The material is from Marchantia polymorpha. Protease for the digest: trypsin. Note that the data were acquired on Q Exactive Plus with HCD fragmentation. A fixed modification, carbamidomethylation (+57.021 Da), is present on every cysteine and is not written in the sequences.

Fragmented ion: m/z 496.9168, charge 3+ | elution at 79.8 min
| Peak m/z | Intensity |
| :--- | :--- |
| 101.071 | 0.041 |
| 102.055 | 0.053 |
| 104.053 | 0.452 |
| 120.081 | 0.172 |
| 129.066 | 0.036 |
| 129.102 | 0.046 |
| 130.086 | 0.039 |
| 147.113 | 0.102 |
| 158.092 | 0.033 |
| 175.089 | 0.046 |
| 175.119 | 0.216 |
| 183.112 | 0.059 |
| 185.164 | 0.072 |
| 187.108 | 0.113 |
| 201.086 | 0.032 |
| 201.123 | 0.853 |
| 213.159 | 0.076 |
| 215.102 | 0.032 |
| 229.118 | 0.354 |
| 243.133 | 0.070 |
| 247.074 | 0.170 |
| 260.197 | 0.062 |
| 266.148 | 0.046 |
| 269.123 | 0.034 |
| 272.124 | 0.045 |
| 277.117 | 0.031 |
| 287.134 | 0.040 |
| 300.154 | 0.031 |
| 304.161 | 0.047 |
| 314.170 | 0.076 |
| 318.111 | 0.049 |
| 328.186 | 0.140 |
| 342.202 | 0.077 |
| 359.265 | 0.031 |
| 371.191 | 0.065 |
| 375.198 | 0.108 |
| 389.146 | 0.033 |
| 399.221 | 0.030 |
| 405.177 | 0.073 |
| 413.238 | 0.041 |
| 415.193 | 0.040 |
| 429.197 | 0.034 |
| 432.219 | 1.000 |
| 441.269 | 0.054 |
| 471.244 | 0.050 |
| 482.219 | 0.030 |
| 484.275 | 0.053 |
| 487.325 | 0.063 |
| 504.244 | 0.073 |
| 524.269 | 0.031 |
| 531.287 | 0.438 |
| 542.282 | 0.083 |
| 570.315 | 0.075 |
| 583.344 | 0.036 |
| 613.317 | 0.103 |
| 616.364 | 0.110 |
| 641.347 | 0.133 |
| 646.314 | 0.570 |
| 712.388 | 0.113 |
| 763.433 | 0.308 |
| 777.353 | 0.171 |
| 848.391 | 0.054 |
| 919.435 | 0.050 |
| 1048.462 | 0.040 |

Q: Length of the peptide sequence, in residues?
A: 14 residues.

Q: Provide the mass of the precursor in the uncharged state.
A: The neutral mass is 1487.729 Da, from (m/z − 1.00728) × 3.

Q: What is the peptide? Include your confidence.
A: {"VEVLEAAMDVGAER": "99%"}

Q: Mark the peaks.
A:
101.071	int(GA-CO)
102.055	E immonium
104.053	M immonium
129.066	int(GA)
158.092	y1-NH3
175.119	y1
185.164	int(VL-CO)
187.108	int(DV-CO)
201.086	int(EA)
201.123	a2
213.159	int(VL)
215.102	int(DV)
229.118	b2
243.133	int(LE)
247.074	int(MD)
266.148	y5^2+
272.124	int(EAA)
287.134	y2-NH3
304.161	y2
314.170	int(LEA)
318.111	int(AMD)
328.186	b3
342.202	int(EVL)
375.198	y3
389.146	int(AAMD)
413.238	int(VLEA)
415.193	y4-NH3
432.219	y4
441.269	b4
471.244	int(EVLE)
531.287	y5
570.315	b5
641.347	b6
646.314	y6
712.388	b7
777.353	y7
848.391	y8
919.435	y9
1048.462	y10

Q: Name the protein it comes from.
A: Nucleoid-associated protein (AXG93_2752s1560, A0A176VUT9), residues 224 to 237.

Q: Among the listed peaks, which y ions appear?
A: y1, y2, y3, y4, y5, y6, y7, y8, y9 and y10.